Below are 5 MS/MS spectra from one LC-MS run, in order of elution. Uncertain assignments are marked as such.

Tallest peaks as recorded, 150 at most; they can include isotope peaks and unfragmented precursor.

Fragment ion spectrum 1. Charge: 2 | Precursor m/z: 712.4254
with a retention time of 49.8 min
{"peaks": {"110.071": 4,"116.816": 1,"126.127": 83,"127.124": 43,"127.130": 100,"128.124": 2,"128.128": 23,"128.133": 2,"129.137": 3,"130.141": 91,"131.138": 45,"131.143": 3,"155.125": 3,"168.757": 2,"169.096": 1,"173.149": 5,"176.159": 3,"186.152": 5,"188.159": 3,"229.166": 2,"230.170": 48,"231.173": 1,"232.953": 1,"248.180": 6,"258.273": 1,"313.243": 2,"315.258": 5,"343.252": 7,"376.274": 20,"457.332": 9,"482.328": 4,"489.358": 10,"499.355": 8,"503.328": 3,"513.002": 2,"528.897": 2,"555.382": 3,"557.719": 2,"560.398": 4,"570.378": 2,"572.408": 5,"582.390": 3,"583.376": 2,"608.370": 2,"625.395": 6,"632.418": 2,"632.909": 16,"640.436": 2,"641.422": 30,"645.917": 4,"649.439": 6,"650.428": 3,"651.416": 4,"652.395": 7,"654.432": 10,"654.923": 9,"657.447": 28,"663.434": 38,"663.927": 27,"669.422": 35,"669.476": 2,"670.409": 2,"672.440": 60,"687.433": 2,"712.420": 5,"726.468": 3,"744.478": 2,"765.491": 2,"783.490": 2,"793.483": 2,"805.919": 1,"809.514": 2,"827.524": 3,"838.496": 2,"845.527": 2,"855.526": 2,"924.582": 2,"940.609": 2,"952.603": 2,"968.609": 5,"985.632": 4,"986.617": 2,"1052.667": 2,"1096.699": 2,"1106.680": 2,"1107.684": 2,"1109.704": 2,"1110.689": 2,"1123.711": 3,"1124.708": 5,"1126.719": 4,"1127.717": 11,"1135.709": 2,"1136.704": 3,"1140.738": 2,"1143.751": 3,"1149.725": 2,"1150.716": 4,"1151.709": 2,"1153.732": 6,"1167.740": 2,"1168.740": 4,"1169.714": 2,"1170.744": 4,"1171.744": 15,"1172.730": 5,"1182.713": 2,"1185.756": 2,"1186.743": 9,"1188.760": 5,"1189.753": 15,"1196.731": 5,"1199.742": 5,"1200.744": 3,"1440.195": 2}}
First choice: [TMT6plex]-LRTS[Phospho]PALK[TMT6plex]
Reliability: 0.85
Competing matches: [TMT6plex]-LRT[Phospho]SPALK[TMT6plex] (confidence 0.10)
From protein: Centrosomal protein of 170 kDa (CEP170, Q5SW79)
Peak labels for the leading candidate:
126.127: reporter ion
127.124: reporter ion
127.130: reporter ion
128.124: reporter ion
128.128: reporter ion
128.133: reporter ion
129.137: reporter ion
130.141: reporter ion
131.138: reporter ion
131.143: reporter ion
230.170: cleaved tag
231.173: cleaved tag iso1
315.258: a1
343.252: b1
376.274: y1
482.328: b2-17
489.358: y2
499.355: b2
560.398: y3
572.408: a3
582.390: b3-18
583.376: b3-17
657.447: y4
663.434: prec-98^2
669.422: b4-98
712.420: prec^2
726.468: y5-98
827.524: y6-98

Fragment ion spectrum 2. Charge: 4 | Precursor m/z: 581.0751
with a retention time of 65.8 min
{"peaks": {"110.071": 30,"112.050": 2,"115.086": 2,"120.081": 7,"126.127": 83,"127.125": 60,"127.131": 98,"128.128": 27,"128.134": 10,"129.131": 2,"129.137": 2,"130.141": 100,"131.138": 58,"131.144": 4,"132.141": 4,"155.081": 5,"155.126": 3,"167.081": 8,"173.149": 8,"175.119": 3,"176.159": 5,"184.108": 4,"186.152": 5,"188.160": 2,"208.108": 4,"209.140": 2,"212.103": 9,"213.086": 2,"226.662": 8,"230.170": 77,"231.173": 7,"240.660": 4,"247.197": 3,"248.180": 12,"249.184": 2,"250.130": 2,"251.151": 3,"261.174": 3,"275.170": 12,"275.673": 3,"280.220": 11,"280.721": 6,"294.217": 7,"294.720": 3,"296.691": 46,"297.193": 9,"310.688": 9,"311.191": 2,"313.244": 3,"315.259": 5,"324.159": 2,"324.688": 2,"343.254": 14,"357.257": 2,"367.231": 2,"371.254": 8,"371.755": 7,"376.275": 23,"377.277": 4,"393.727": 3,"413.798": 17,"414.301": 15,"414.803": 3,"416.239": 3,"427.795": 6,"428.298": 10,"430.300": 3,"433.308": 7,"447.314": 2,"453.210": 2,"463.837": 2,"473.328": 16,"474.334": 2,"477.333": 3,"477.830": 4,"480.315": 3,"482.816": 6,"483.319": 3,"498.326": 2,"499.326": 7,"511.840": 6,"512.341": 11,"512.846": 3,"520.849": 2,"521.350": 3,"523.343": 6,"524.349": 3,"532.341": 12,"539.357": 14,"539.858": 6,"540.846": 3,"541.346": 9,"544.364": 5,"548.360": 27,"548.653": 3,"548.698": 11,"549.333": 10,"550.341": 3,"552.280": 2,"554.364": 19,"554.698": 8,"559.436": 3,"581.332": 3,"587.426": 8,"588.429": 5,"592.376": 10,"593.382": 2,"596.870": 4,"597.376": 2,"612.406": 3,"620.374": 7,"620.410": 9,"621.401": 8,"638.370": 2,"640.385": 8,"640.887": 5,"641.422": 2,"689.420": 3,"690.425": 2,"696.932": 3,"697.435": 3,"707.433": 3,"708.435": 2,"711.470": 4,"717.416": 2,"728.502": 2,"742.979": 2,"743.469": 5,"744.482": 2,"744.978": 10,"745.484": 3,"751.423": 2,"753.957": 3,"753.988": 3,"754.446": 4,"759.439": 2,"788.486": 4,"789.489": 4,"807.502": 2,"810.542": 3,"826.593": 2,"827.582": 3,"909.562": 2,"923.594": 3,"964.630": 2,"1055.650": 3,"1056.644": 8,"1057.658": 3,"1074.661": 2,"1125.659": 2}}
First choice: [TMT6plex]-LHS[Phospho]APNLSDLHVVRPK[TMT6plex]
Reliability: 0.99
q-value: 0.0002; From protein: Serine/threonine-protein kinase ULK1 (ULK1, O75385)
Peak labels:
110.071: immonium H
126.127: reporter ion
127.125: reporter ion
127.131: reporter ion
128.128: reporter ion
128.134: reporter ion
129.131: reporter ion
129.137: reporter ion
130.141: reporter ion
131.138: reporter ion
131.144: reporter ion
132.141: reporter ion iso1
230.170: cleaved tag
231.173: cleaved tag iso1
240.660: b2^2
275.170: b3-98^2
275.673: b3-98^2 iso1
310.688: b4-98^2
311.191: b4-98^2 iso1
315.259: a1
324.159: b3^2
343.254: b1
376.275: y1
377.277: y1 iso1
416.239: b6-98^2
453.210: int(SDLH)
473.328: y2
474.334: y2 iso1
480.315: b2
482.816: y6^2
483.319: y6^2 iso1
539.357: y7^2
539.858: y7^2 iso1
549.333: b3-98
550.341: b3-98 iso1
596.870: y8^2
597.376: y8^2 iso1
612.406: y3-17
620.374: b4-98
640.385: y9^2
640.887: y9^2 iso1
696.932: y10^2
697.435: y10^2 iso1
711.470: y4-17
717.416: b5-98
728.502: y4
753.957: y11^2
810.542: y5-17
964.630: y6

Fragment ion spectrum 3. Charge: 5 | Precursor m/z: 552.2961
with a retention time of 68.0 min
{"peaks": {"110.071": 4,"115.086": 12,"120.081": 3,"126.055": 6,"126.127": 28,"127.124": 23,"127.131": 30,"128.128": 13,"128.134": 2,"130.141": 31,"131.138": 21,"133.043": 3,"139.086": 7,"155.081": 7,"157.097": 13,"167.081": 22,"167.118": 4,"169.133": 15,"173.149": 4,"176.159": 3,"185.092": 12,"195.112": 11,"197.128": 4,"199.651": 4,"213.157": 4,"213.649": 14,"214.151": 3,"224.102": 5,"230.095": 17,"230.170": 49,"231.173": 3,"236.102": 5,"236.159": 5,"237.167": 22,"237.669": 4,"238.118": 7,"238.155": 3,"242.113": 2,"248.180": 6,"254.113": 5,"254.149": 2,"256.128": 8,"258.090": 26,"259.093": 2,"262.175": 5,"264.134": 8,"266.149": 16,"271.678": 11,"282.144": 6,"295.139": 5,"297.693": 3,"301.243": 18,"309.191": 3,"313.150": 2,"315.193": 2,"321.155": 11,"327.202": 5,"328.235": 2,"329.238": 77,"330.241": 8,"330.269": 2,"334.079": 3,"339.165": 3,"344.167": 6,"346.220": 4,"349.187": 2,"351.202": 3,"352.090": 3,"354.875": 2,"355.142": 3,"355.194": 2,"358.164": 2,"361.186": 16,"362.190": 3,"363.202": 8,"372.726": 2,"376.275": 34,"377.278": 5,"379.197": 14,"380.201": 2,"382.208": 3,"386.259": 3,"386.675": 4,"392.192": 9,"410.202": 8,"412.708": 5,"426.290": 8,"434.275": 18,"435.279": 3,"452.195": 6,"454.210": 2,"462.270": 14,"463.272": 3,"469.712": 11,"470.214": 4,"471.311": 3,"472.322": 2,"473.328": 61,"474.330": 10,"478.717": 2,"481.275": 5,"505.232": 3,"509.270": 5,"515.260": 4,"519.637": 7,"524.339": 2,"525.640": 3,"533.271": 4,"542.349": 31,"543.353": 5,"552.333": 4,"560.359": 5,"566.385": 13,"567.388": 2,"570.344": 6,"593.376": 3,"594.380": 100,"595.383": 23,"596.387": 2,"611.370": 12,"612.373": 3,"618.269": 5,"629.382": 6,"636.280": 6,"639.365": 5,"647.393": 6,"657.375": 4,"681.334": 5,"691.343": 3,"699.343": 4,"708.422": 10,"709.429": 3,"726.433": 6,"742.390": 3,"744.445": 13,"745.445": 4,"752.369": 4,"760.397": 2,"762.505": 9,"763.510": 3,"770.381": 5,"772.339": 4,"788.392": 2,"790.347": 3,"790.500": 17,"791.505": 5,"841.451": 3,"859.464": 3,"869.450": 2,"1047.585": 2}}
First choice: [TMT6plex]-VPPAPVPC[Carbamidomethyl]PPPS[Phospho]PGPSAVPSSPK[TMT6plex]
Reliability: 0.70
Competing matches: [TMT6plex]-VPPAPVPC[Carbamidomethyl]PPPSPGPS[Phospho]AVPSSPK[TMT6plex] (confidence 0.20)
From protein: BAG family molecular chaperone regulator 3 (BAG3, O95817)
Peak labels for the leading candidate:
126.127: reporter ion
127.124: reporter ion
127.131: reporter ion
128.128: reporter ion
128.134: reporter ion
130.141: reporter ion
131.138: reporter ion
133.043: immonium C(cam)
224.102: int(GPS-18)
230.170: cleaved tag
231.173: cleaved tag iso1
237.167: y2^2
237.669: y2^2 iso1
238.118: int(PSA-18)
242.113: int(GPS)
256.128: int(PSA)
266.149: int(PPA)
271.678: y3-18^2
301.243: a1
313.150: int(GPSA)
315.193: y4-18^2
329.238: b1
330.241: b1 iso1
339.165: int(PGPS)
355.142: int(PC[Carbamidomethyl]P)
355.194: int(PSAV)
363.202: int(PPAP)
372.726: y5^2
376.275: y1
377.278: y1 iso1
410.202: int(PGPSA)
426.290: b2
452.195: int(PC[Carbamidomethyl]PP)
454.210: int(PVPC[Carbamidomethyl])
462.270: int(PPAPV)
463.272: int(PPAPV) iso1
473.328: y2
474.330: y2 iso1
509.270: int(PGPSAV)
542.349: y3-18
543.353: y3-18 iso1
560.359: y3
566.385: a4
567.388: a4 iso1
594.380: b4
595.383: b4 iso1
596.387: b4 iso2
629.382: y4-18
647.393: y4
726.433: y5-18
744.445: y5
745.445: y5 iso1
762.505: a6
763.510: a6 iso1
790.500: b6
791.505: b6 iso1
1047.585: b8

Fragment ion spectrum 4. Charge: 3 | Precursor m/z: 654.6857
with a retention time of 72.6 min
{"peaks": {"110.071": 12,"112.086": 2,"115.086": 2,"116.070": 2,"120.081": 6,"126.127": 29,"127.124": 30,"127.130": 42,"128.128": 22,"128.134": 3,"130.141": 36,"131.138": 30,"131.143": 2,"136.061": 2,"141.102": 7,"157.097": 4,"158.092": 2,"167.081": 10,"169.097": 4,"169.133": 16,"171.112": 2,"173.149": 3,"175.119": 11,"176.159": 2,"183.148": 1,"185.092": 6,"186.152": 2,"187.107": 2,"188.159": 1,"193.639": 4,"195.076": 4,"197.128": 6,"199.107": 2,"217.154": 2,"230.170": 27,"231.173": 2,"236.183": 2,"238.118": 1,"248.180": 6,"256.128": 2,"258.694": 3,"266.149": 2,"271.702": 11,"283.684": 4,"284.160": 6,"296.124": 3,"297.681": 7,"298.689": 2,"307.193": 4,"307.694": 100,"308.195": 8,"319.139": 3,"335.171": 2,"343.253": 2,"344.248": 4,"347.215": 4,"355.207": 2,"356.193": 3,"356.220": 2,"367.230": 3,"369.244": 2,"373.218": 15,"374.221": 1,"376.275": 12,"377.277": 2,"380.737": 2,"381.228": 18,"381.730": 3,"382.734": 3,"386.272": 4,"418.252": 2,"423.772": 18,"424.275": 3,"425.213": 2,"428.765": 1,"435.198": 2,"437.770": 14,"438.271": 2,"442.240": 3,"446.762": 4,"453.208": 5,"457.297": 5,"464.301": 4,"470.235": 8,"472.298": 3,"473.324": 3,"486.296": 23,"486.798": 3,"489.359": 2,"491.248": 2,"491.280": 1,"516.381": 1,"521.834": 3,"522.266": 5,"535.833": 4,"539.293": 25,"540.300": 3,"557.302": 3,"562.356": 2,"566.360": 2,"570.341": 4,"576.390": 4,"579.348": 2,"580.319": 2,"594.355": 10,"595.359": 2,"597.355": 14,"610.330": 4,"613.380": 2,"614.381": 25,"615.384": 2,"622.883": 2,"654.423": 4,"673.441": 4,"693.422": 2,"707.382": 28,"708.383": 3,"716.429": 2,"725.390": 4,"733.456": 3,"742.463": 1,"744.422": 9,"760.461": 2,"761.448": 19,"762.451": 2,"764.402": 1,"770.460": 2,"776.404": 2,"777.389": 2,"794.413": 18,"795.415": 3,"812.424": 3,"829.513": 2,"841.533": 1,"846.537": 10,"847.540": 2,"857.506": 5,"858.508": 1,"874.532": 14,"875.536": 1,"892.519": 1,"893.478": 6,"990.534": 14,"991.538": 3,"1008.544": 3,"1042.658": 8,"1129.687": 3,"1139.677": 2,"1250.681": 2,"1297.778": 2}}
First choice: [TMT6plex]-RIDFIPVSPAPS[Phospho]PTR
Reliability: 0.95
Competing matches: [TMT6plex]-RIDFIPVS[Phospho]PAPSPTR (confidence 0.05)
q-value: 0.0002; From protein: PPP2R1A-PPP2R2A-interacting phosphatase regulator 1 (PABIR1, Q96E09)
Peak labels for the leading candidate:
112.086: immonium R-17
120.081: immonium F
126.127: reporter ion
127.124: reporter ion
127.130: reporter ion
128.128: reporter ion
128.134: reporter ion
130.141: reporter ion
131.138: reporter ion
131.143: reporter ion
141.102: int(PA-28)
157.097: int(SP-28)
158.092: y1-17
167.081: int(SP-18)
169.097: int(PA)
169.133: int(PV-28)
171.112: int(PT-28)
175.119: y1
185.092: int(SP)
187.107: int(VS)
193.639: b1^2
197.128: int(PV)
199.107: int(PT)
230.170: cleaved tag
231.173: cleaved tag iso1
238.118: int(SPA-18)
256.128: int(SPA)
266.149: int(PAP)
284.160: int(PVS)
298.689: b3-18^2
307.694: b3^2
308.195: b3^2 iso1
319.139: y5^2
355.207: y3-18
356.193: y3-17
373.218: y3
374.221: y3 iso1
381.228: b4^2
381.730: b4^2 iso1
386.272: b1
428.765: b5-18^2
437.770: b5^2
438.271: b5^2 iso1
442.240: y4-98
486.296: b6^2
486.798: b6^2 iso1
535.833: b7^2
539.293: y5-98
540.300: y5-98 iso1
570.341: b8-18^2
579.348: b8^2
597.355: b3-17
610.330: y6-98
614.381: b3
615.384: b3 iso1
707.382: y7-98
708.383: y7-98 iso1
733.456: a4
744.422: b4-17
761.448: b4
762.451: b4 iso1
794.413: y8-98
795.415: y8-98 iso1
846.537: a5
847.540: a5 iso1
857.506: b5-17
858.508: b5-17 iso1
874.532: b5
875.536: b5 iso1
893.478: y9-98
990.534: y10-98
991.538: y10-98 iso1
1139.677: b8-18
1250.681: y12-98

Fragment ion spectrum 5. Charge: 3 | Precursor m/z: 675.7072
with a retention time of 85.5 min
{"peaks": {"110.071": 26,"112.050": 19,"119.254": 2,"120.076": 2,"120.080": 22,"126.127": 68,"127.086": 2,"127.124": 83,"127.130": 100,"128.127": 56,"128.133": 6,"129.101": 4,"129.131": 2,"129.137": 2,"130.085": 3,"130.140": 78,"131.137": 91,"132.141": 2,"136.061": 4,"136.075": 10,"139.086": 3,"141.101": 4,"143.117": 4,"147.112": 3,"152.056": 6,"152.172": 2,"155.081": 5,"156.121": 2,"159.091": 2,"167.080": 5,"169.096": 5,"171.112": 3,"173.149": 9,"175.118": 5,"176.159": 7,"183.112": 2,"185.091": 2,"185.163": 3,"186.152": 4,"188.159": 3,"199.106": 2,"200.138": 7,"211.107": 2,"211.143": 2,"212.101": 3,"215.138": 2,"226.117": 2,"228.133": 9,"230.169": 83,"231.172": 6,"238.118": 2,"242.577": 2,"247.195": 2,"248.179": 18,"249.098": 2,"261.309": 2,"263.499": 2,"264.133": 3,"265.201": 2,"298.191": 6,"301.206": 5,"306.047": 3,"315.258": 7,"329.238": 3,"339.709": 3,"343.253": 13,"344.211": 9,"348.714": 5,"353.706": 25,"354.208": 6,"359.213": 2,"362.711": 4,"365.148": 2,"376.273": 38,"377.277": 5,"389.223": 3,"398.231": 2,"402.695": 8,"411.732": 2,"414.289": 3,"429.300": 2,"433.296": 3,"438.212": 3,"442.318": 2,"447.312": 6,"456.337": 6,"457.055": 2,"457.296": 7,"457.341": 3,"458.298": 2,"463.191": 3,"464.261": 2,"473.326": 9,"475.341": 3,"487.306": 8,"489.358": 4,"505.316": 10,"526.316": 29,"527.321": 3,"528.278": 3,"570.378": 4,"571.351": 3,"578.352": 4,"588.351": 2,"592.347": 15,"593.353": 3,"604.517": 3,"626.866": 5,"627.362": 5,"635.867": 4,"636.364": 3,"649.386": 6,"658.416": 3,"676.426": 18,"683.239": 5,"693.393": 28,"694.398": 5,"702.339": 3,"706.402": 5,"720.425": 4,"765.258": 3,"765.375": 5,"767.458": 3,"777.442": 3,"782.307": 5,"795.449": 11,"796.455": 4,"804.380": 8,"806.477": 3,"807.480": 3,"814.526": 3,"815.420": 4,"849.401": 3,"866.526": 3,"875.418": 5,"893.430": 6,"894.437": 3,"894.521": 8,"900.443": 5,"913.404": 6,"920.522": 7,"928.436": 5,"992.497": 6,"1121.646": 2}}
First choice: [TMT6plex]-NLS[Phospho]PTAVINITSEK[TMT6plex]
Reliability: 0.99
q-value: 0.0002; From protein: Amyloid beta precursor protein binding family B member 2 (APBB2, Q92870)
Peak labels:
126.127: reporter ion
127.124: reporter ion
127.130: reporter ion
128.127: reporter ion
128.133: reporter ion
129.131: reporter ion
129.137: reporter ion
130.140: reporter ion
131.137: reporter ion
132.141: reporter ion iso1
230.169: cleaved tag
231.172: cleaved tag iso1
344.211: b1
376.273: y1
377.277: y1 iso1
429.300: a2
457.296: b2
458.298: b2 iso1
487.306: y2-18
505.316: y2
526.316: b3-98
527.321: b3-98 iso1
592.347: y3
593.353: y3 iso1
693.393: y4
694.398: y4 iso1
795.449: b6-98
796.455: b6-98 iso1
804.380: b5-18
806.477: y5
807.480: y5 iso1
875.418: b6-18
893.430: b6
894.437: b6 iso1
894.521: b7-98
920.522: y6
992.497: b7
1121.646: b9-98

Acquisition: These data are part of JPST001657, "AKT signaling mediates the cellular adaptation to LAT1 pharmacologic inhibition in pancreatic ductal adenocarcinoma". The analysed material came from Homo sapiens. The protein sample was treated with trypsin for digestion. Source instrument: Q Exactive.